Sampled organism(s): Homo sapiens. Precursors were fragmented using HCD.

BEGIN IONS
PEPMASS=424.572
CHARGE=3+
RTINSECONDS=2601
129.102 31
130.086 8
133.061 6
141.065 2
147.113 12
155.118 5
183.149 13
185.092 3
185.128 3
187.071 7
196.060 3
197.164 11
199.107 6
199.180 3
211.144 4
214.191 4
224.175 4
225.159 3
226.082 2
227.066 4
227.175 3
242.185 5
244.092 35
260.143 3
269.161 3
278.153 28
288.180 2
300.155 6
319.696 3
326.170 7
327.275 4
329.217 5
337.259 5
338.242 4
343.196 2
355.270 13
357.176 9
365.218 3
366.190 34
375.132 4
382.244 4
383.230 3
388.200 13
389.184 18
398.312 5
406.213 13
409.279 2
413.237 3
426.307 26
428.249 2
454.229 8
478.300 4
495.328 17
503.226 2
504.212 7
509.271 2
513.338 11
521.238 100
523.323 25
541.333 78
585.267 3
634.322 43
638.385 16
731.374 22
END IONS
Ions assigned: y1-H2O (129.102), y1-NH3 (130.086), y1 (147.113), int(PL-CO) (183.149), int(LA) (185.128), int(AD) (187.071), int(IL-CO) (199.180), int(PL) (211.144), a2 (214.191), b2-H2O (224.175), b2-NH3 (225.159), int(IL) (227.175), b2 (242.185), int(DQ) (244.092), y2-H2O (260.143), y2 (278.153), int(LAD) (300.155), b6++ (319.696), int(DPL) (326.170), a3 (327.275), b3-H2O (337.259), b3-NH3 (338.242), b3 (355.270), int(LDQ) (357.176), y6++ (366.190), int(DQM) (375.132), y3-H2O (388.200), y3-NH3 (389.184), a4 (398.312), y3 (406.213), b4-NH3 (409.279), int(ILAD) (413.237), b4 (426.307), int(PLDQ) (454.229), y4-H2O (503.226), y4-NH3 (504.212), a5 (513.338), y4 (521.238), b5-H2O (523.323), b5 (541.333), int(PLDQM) (585.267), y5 (634.322), b6 (638.385), y6 (731.374)
Proposed peptide: KILADPLDQMK, probability 99%
Mods: none | Molecular formula: C56H98N14O17S | Theoretical neutral mass: 1270.6955 Da | Share of listed intensity explained: 88% | Species: Homo sapiens | Observed mass: 1270.694 Da | Stretches of unproven order: K1-I2